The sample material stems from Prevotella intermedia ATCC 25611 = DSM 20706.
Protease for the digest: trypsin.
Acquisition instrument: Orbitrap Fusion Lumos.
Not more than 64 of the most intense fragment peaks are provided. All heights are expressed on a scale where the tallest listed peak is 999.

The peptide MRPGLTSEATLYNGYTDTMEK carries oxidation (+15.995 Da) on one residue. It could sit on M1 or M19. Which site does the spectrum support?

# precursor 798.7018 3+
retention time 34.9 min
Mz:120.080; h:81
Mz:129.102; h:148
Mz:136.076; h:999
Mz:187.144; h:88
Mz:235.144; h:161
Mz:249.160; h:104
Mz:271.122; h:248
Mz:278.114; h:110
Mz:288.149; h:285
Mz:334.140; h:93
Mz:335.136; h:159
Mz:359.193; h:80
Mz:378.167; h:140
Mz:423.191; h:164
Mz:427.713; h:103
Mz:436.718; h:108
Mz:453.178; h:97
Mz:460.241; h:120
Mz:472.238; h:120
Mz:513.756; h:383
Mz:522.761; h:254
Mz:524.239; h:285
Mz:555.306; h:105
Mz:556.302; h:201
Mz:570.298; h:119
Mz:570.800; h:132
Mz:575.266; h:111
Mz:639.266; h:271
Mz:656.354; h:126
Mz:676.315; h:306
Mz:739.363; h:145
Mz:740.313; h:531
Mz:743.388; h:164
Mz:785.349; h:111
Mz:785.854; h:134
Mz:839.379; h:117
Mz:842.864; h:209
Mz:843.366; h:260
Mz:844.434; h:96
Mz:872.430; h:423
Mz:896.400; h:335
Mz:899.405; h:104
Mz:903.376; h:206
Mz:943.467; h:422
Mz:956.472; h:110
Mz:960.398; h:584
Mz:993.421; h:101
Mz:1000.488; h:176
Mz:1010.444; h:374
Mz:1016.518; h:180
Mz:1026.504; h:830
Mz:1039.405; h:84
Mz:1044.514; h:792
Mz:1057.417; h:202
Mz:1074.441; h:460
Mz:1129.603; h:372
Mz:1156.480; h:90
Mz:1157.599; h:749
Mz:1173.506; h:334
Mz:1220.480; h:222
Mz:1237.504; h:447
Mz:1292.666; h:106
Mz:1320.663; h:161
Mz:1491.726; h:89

The site of modification is M19; the peptide is MRPGLTSEATLYNGYTDTM(ox)EK. Looking at y8 at 960.398, b10 at 1044.514 and b11 at 1157.599, the match is with M19, not with M1.

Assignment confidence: confident
Ions assigned: y3 = 423.19, y4 = 524.24, y5 = 639.27, y6 = 740.31, y7 = 903.38, y8 = 960.40, y9 = 1074.44, y10 = 1237.50, b2 = 288.15, b5 = 555.31, b6 = 656.35, b7 = 743.39, b8 = 872.43, b8(2+) = 436.72, b9 = 943.47, b9(2+) = 472.24, b10 = 1044.51, b10(2+) = 522.76, b11 = 1157.60, b12 = 1320.66, b14 = 1491.73, y1-H2O = 129.10, y3-CH4SO = 359.19, y4-CH4SO = 460.24, y5-CH4SO = 575.27, y6-CH4SO = 676.32, y7-CH4SO = 839.38, y8-CH4SO = 896.40, y9-CH4SO = 1010.44, y9-NH3 = 1057.42, y10-CH4SO = 1173.51, y10-NH3 = 1220.48, b2-NH3 = 271.12, b8-H2O(2+) = 427.71, b10-H2O = 1026.50, b10-H2O(2+) = 513.76, b11-H2O(2+) = 570.30, a8 = 844.43, a10 = 1016.52, a11 = 1129.60, a12 = 1292.67, int. YN = 278.11, int. YNG = 335.14, imm. Y = 136.08, b11-H2O(2+) iso1 = 570.80